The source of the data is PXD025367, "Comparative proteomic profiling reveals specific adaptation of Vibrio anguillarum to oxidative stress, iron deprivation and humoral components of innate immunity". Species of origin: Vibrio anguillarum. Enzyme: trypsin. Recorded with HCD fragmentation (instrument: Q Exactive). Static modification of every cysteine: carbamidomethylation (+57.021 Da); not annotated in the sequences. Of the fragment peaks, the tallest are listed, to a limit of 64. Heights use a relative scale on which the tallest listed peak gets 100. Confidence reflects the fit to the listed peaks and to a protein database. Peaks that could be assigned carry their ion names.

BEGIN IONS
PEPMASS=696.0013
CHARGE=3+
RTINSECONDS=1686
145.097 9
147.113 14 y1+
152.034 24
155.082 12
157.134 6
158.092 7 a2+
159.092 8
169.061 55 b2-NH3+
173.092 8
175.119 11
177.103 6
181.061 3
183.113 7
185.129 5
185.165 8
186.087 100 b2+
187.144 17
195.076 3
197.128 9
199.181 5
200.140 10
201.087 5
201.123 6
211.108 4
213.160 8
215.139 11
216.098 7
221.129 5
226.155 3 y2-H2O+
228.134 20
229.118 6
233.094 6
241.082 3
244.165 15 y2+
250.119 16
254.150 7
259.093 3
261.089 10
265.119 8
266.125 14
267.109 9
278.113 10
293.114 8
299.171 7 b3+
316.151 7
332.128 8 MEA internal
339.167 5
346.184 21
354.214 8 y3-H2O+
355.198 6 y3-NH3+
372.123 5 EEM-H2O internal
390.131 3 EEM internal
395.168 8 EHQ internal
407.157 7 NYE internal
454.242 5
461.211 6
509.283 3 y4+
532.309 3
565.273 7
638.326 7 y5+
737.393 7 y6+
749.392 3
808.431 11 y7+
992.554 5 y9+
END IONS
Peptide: GQINYEEMEALAVEHQPK
Reliability: almost certain, 99%
Competing matches: none found
Mods: none; Cleavages seen: 9 of 17; Species: Vibrio anguillarum; Precursor neutral mass: 2084.982 Da; Residues whose order the peaks leave open: G1-Q2, N4-E9, A10-L11, H15-Q16